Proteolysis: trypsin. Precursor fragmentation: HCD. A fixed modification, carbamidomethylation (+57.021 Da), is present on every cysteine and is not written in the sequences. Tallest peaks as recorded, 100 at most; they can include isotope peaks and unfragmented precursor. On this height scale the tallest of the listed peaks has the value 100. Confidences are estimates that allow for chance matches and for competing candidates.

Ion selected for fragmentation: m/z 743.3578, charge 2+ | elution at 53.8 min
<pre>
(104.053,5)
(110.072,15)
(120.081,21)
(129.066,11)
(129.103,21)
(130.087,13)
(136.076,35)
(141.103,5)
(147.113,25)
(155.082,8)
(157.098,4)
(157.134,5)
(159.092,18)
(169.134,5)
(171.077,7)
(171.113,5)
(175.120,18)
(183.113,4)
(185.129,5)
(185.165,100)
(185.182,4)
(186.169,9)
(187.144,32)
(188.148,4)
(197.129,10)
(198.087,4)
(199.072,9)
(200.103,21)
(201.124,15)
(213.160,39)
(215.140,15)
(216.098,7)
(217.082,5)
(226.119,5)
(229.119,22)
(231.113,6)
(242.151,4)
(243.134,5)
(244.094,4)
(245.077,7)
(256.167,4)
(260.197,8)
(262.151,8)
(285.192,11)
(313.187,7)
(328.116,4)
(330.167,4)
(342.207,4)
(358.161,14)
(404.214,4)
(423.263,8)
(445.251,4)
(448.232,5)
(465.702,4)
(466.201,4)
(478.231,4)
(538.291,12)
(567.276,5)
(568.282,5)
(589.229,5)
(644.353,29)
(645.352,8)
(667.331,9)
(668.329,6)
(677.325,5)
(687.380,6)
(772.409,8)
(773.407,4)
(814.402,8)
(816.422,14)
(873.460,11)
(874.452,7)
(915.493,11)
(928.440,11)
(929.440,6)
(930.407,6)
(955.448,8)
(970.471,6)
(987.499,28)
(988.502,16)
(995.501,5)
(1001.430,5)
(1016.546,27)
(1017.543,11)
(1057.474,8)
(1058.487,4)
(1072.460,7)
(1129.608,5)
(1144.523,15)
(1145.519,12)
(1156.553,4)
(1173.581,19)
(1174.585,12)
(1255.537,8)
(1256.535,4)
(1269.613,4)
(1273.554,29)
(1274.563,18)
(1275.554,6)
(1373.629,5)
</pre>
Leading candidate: LVESENFEDYLK
Reliability: 0.99
Other contenders: n/a
Modified residues: none
Monoisotopic mass: 1484.7035 Da
Intensity explained: 40%
Precursor neutral mass: 1484.701 Da
Assignments: {"185.165": "a2", "213.160": "b2", "136.076": "imm(Y)", "1273.554": "y10", "147.113": "y1", "120.081": "imm(F)", "129.103": "y1-H2O", "1274.563": "y10 isotope", "1144.523": "y9", "130.087": "y1-NH3", "538.291": "y4", "1145.519": "y9 isotope", "928.440": "y7", "186.169": "a2 isotope", "667.331": "y5", "423.263": "y3", "814.402": "y6", "260.197": "y2", "1057.474": "y8", "1255.537": "y10-H2O", "930.407": "b8-H2O", "929.440": "y7 isotope", "668.329": "y5 isotope", "1058.487": "y8 isotope", "1256.535": "y10-H2O isotope", "342.207": "b3"}
Probable second peptide in the scan: AGALWNTQPVWSR, charge 2, m/z 743.39; its peaks: b2 129.066, y1 175.120, b3 200.103, y2 262.151, b4 313.187, y3 448.232, y5 644.353, y6 772.409, y7 873.460, y8 987.499, y9 1173.581